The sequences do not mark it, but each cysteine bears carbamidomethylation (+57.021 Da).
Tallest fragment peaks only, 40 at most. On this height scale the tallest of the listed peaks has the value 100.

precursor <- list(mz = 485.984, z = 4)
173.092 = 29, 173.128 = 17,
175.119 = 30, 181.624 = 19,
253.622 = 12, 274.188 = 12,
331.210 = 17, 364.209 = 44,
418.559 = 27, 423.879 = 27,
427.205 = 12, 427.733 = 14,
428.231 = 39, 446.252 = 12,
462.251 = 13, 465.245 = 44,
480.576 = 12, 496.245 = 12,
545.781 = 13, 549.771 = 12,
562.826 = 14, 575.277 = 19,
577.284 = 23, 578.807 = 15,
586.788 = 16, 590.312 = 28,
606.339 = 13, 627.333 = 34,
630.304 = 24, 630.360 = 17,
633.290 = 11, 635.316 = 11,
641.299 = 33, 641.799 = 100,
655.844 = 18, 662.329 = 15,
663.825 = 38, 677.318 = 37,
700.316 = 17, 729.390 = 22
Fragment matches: y1 175.119, y8^2+ 427.733, y10^2+ 549.771, y13^2+ 700.316
Putative peptide: GNAVSIDGEEDSGGNVHKR [weak]
Precursor neutral mass: 1939.907 Da

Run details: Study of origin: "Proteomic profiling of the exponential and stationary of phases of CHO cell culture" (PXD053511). The sample comes from Cricetulus griseus. Protease: trypsin. Spectra were recorded on Orbitrap Eclipse using HCD fragmentation.